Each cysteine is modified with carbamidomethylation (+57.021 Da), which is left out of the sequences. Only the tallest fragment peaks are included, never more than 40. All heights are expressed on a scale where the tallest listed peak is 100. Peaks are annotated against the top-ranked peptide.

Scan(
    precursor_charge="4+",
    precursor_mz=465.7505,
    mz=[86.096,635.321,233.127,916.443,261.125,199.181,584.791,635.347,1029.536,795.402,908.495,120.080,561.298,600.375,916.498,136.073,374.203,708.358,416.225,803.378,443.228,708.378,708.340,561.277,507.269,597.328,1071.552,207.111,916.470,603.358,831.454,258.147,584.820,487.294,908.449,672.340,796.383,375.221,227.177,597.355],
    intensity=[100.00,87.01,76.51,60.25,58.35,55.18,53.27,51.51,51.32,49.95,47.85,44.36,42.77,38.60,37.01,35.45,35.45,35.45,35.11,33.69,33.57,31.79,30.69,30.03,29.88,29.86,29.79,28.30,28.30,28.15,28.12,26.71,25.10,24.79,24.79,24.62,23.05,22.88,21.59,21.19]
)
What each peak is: imm. L/I 86.096 | b8 916.443 | b9 1029.536 | y8 2+ 416.225 | b7 803.378 | y8 831.454
Match: INCDATKILVQLGETGK 0.60

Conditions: Sample source (organism): Homo sapiens. Digestion protease: trypsin. Instrument of acquisition: TripleTOF 5600.